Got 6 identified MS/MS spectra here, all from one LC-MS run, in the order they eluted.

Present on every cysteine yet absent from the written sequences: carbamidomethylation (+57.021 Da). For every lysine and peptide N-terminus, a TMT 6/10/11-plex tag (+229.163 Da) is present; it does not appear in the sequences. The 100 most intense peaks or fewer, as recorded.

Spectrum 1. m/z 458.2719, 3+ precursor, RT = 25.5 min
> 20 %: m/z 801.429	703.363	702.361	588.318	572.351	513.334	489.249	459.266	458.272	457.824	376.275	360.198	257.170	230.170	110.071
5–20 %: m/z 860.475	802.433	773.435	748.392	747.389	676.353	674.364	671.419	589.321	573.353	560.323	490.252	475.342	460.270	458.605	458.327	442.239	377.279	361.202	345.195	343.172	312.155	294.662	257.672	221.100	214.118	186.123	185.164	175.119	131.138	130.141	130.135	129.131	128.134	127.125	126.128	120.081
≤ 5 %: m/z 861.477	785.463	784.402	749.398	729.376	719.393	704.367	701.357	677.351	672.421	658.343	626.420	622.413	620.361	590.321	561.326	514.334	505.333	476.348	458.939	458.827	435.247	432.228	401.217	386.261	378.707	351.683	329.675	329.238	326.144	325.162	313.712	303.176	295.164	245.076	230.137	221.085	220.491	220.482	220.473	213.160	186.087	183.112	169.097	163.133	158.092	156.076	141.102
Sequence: VMESALHK 0.95
Chemical formula: C55[13C]8H107N13[15N]2O16S
Precursor mass error: -0.8 ppm
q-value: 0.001
Order taken from the database: M2-S4
Ions assigned:
376.275: y1
257.170: y2^2
110.071: imm. H
513.334: y2
458.272: parent^3
230.170: whole tag
747.389: b5
130.135: reporter ion
128.134: reporter ion
458.605: parent^3+i
126.128: reporter ion
676.353: b4
860.475: b6
129.131: reporter ion
257.672: y2^2+i
130.141: reporter ion
127.125: reporter ion
377.279: y1+i
748.392: b5+i
131.138: reporter ion
749.398: b5+2i
861.477: b6+i
719.393: a5
729.376: b5-H2O
329.238: b1
658.343: b4-H2O
458.939: parent^3+2i
514.334: y2+i
313.712: y3^2
626.420: y3
677.351: b4+i

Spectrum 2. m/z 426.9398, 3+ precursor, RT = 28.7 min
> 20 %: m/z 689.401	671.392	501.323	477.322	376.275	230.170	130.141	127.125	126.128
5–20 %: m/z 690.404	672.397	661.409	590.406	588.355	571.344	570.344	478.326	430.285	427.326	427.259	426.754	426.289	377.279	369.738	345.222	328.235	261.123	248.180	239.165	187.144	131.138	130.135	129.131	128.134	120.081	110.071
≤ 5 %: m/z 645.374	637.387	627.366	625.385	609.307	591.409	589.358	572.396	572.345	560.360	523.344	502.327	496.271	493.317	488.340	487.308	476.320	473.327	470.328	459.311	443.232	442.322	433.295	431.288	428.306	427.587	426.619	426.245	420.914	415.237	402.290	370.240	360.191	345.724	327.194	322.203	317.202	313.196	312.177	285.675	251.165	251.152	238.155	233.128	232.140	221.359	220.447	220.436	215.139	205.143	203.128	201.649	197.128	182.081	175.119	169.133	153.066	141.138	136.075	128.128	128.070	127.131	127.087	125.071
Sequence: SIASTITK 0.99
Chemical formula: C51[13C]8H105N11[15N]2O17
Precursor mass error: +1.2 ppm
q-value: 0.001
Order taken from the database: none
Ions assigned:
477.322: y2
376.275: y1
126.128: reporter ion
671.392: b5-H2O
127.125: reporter ion
689.401: b5
230.170: whole tag
130.141: reporter ion
501.323: b3
478.326: y2+i
430.285: b2
570.344: b4-H2O
588.355: b4
130.135: reporter ion
129.131: reporter ion
131.138: reporter ion
128.134: reporter ion
590.406: y3
672.397: b5-H2O+i
377.279: y1+i
690.404: b5+i
571.344: b4-H2O+i
187.144: int. TI-CO
661.409: a5
239.165: y2^2
317.202: b1
502.327: b3+i
589.358: b4+i
431.288: b2+i
402.290: a2
572.396: y3-H2O
473.327: a3
215.139: int. TI
560.360: a4
127.131: reporter ion
197.128: int. TI-H2O
591.409: y3+i
572.345: b4-H2O+2i
128.128: reporter ion
459.311: y2-H2O

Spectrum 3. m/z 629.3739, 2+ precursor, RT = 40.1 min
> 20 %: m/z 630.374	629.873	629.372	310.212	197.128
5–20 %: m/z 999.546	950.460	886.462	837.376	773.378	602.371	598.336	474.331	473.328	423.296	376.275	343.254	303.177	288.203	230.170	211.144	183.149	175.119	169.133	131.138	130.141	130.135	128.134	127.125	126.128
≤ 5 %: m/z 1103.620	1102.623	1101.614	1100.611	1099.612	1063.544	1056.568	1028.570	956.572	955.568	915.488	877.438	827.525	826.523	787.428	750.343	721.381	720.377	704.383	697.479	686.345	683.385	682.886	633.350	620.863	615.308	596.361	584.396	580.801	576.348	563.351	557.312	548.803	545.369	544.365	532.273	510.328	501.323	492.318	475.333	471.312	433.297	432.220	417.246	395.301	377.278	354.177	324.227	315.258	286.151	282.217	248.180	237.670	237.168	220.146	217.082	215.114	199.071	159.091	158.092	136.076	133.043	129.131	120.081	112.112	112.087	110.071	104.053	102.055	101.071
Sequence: LQLLEEAGR 0.99
Chemical formula: C52[13C]4H97N14[15N]O17
Precursor mass error: +3.3 ppm
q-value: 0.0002
Order taken from the database: A7-G8
Ions assigned:
629.372: parent^2
629.873: parent^2+i
630.374: parent^2+2i
130.135: reporter ion
230.170: whole tag
131.138: reporter ion
126.128: reporter ion
175.119: y1
127.125: reporter ion
130.141: reporter ion
128.134: reporter ion
303.177: y3
343.254: b1
129.131: reporter ion
102.055: imm. E
158.092: y1-NH3
584.396: b3
826.523: b5
955.568: b6
697.479: b4
432.220: y4
471.312: b2
915.488: y8
315.258: a1
215.114: y2-NH3
787.428: y7
620.863: parent-NH3^2
101.071: imm. Q
956.572: b6+i
112.087: imm. R-NH3
827.525: b5+i
286.151: y3-NH3

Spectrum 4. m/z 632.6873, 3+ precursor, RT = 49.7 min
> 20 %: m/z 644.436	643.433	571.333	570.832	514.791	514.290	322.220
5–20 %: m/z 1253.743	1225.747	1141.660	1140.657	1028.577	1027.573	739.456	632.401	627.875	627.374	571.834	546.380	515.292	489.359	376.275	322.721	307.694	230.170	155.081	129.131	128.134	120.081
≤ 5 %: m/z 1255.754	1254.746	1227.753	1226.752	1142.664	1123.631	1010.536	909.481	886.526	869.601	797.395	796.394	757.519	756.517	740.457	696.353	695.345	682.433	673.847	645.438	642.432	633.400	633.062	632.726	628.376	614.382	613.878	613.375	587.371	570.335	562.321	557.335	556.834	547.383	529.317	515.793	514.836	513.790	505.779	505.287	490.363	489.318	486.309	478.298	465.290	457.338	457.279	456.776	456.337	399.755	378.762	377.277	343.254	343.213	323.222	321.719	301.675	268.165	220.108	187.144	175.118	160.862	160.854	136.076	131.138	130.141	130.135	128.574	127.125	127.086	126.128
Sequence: LLPEGFTLTTQQYR 0.90
Chemical formula: C84[13C]4H139N20[15N]O25
Precursor mass error: +2.4 ppm
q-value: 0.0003
Order taken from the database: P3-E4, T10-Y13
Ions assigned:
120.081: imm. F
128.134: reporter ion
230.170: whole tag
129.131: reporter ion
739.456: b5
130.135: reporter ion
796.394: y6
126.128: reporter ion
127.125: reporter ion
456.337: b2
130.141: reporter ion
695.345: y5
136.076: imm. Y
131.138: reporter ion
740.457: b5+i
175.118: y1
682.433: b4
886.526: b6
909.481: y7
797.395: y6+i
343.254: b1
457.338: b2+i
696.353: y5+i
Probable co-eluting peptide: RLDAINDLIPGLK, charge 3, m/z 632.73; its peaks: y1 376.275, y2 489.359, y3 546.380, b3 614.382, y4 643.433, y5 756.517, y6 869.601, b7 1027.573, b8 1140.657, b9 1253.743

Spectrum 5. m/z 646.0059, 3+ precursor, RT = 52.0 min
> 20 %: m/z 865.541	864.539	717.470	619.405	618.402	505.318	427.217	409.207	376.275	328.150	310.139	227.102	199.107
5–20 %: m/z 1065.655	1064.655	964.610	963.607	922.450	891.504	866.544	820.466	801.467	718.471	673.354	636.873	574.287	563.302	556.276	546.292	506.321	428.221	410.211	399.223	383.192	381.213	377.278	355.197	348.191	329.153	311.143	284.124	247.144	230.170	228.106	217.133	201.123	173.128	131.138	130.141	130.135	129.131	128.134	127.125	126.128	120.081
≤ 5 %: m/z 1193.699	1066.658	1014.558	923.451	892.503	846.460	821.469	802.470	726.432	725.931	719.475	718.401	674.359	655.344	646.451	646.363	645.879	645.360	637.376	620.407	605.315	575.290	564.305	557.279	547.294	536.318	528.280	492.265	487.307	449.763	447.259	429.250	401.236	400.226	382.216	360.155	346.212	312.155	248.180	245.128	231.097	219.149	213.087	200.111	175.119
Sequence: FDAPFDPASLQEITR 0.90
Chemical formula: C85[13C]4H135N20[15N]O27
Precursor mass error: +0.9 ppm
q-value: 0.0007
Order taken from the database: F1-D2, P4-D6, P7-A8, S9-T14
Ions assigned:
230.170: whole tag
126.128: reporter ion
130.141: reporter ion
127.125: reporter ion
129.131: reporter ion
563.302: b3
131.138: reporter ion
120.081: imm. F
922.450: b6
130.135: reporter ion
128.134: reporter ion
175.119: y1
846.460: y7
492.265: b2
923.451: b6+i
1014.558: y9
564.305: b3+i

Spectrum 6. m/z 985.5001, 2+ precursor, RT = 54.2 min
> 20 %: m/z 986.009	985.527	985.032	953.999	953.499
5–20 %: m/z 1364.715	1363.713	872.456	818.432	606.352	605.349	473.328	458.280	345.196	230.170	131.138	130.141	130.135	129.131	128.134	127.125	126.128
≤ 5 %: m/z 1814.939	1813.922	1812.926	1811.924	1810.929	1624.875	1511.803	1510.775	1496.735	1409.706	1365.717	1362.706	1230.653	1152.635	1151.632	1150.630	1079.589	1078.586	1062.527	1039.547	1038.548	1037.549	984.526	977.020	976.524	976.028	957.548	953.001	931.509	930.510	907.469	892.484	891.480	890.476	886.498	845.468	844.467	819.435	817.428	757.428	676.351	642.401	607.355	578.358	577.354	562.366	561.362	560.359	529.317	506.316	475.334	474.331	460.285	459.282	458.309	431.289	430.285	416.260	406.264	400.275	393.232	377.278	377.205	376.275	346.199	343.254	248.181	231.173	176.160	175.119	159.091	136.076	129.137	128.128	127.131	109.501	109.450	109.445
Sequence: M(+15.99)FTDTLGDWLELQR 0.90
Chemical formula: C85[13C]4H137N20[15N]O27S
Precursor mass error: +1.9 ppm
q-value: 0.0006
Order taken from the database: F2-D4, T5-D8, W9-E11, L12-Q13
Ions assigned:
953.499: parent-CH4SO^2
953.999: parent-CH4SO^2+i
130.135: reporter ion
230.170: whole tag
131.138: reporter ion
129.131: reporter ion
128.134: reporter ion
127.125: reporter ion
126.128: reporter ion
130.141: reporter ion
844.467: y6
175.119: y1
1062.527: b8-CH4SO
676.351: b4-CH4SO
1230.653: y10
128.128: reporter ion
231.173: whole tag+i
416.260: y3
127.131: reporter ion
845.468: y6+i
377.205: b1
129.137: reporter ion
159.091: imm. W
Probable co-eluting peptide: DIFPDLFGSGESPK, charge 2, m/z 984.03; its peaks: y1 376.275, b2 458.280, y2 473.328, y3 560.359, b3 605.349, b5 817.428, y7 890.476, b6 930.510, y8 1037.549, y9 1150.630, y11 1362.706

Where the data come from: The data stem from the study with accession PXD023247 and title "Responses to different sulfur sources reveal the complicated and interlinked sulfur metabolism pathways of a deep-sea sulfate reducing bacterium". The sample was prepared from Oceanidesulfovibrio marinus. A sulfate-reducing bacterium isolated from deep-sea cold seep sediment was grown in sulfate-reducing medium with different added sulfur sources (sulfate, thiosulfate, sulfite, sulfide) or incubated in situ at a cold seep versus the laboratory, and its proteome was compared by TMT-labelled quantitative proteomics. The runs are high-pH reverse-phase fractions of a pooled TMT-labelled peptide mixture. Conditions of this sample: run type: fraction series; strain: CS1; material: cells. Cleavage enzyme: trypsin. MS2 spectra: HCD, acquired on Q Exactive Plus.